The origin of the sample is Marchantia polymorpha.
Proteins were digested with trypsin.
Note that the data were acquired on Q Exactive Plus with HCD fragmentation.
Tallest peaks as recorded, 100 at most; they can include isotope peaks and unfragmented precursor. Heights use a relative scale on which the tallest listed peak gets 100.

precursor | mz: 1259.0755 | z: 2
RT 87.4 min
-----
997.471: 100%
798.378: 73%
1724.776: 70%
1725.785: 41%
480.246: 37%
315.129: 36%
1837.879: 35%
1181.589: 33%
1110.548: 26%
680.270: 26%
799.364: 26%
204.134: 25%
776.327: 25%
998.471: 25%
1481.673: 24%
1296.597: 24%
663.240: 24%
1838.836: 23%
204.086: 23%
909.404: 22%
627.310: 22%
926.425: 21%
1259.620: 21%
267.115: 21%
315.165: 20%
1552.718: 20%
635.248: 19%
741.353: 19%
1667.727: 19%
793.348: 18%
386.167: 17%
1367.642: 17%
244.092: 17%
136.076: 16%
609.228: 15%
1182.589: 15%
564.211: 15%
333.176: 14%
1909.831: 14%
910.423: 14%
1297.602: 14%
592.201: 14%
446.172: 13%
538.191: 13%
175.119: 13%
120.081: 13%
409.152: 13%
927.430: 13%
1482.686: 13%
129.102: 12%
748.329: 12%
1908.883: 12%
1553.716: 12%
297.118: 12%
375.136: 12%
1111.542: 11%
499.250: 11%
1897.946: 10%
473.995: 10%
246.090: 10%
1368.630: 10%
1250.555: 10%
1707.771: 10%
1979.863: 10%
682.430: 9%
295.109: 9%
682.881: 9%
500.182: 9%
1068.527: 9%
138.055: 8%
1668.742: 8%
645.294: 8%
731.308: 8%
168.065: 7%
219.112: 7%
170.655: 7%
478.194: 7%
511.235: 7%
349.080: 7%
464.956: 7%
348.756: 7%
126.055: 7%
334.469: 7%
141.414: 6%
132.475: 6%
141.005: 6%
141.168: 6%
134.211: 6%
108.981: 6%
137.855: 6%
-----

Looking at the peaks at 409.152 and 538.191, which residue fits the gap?
They sit 129.039 apart, and that matches glutamate (E) (residue mass 129.043).

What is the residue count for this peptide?
24 residues long.

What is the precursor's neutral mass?
2516.136 Da; that is (m/z − 1.00728) times 2.

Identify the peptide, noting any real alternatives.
{"YMNEAALGDANADAIAQGNFFEGK": "99%"}

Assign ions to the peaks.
[(120.08, "Imm-F"), (129.10, "y1-H2O"), (136.08, "Imm-Y"), (204.13, "y2"), (244.09, "int NE"), (246.09, "int MN"), (267.12, "a2"), (295.11, "b2"), (297.12, "int NEA-H2O"), (315.13, "int NEA"), (315.17, "y3-H2O"), (333.18, "y3"), (386.17, "int NEAA"), (409.15, "b3"), (480.25, "y4"), (538.19, "b4"), (592.20, "b5-NH3"), (609.23, "b5"), (627.31, "y5"), (663.24, "b6-NH3"), (680.27, "b6"), (741.35, "y6"), (776.33, "b7-NH3"), (793.35, "b7"), (798.38, "y7"), (909.40, "y8-NH3"), (910.42, "y18-H2O++"), (926.43, "y8"), (927.43, "y8 M+1"), (997.47, "y9"), (998.47, "y9 M+1"), (1110.55, "y10"), (1111.54, "y10 M+1"), (1181.59, "y11"), (1182.59, "y11 M+1"), (1250.56, "p-NH3++"), (1296.60, "y12"), (1297.60, "y12 M+1"), (1367.64, "y13"), (1481.67, "y14"), (1482.69, "y14 M+1"), (1552.72, "y15"), (1553.72, "y15 M+1"), (1667.73, "y16"), (1668.74, "y16 M+1"), (1707.77, "y17-NH3"), (1724.78, "y17"), (1725.79, "y17 M+1"), (1837.88, "y18"), (1908.88, "y19")]